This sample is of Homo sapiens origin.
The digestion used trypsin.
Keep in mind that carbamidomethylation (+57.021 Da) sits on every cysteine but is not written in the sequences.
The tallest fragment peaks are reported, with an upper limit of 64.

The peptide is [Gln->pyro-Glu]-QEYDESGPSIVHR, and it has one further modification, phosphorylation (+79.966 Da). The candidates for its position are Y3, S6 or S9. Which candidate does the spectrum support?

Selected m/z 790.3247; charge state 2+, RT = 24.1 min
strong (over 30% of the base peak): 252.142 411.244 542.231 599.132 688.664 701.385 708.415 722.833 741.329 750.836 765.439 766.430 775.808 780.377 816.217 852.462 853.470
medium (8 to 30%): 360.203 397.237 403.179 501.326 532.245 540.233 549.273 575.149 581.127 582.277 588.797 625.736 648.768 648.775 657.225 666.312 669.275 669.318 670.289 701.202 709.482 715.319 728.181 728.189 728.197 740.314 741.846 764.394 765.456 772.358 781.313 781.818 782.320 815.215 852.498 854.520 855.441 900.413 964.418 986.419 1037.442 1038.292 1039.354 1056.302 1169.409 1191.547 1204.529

site: Y3 | peptide: [Gln->pyro-Glu]-QEY[Phospho]DESGPSIVHR. For b(4) at 599.132, b(5) at 728.181 and y(8) at 852.462, Y3 gives a match and placement on S6 gives none. On the basis of b(4) at 599.132, y(6) at 708.415 and y(7) at 765.439, the site that fits is Y3, not S9.

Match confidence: confident
Annotated peaks:
m/z 411.244: y(3)
m/z 708.415: y(6)
m/z 765.439: y(7)
m/z 852.462: y(8)
m/z 670.289: y(11)²⁺
m/z 599.132: b(4)
m/z 728.181: b(5)
m/z 815.215: b(6)
m/z 1056.302: b(9)
m/z 1169.409: b(10)
m/z 581.127: b(4)-H2O
m/z 1038.292: b(9)-H2O
m/z 741.329: precursor-H3PO4²⁺
m/z 781.313: precursor-H2O²⁺
m/z 781.818: precursor-NH3²⁺
m/z 782.320: precursor-NH3²⁺ M+1
m/z 853.470: y(8) M+1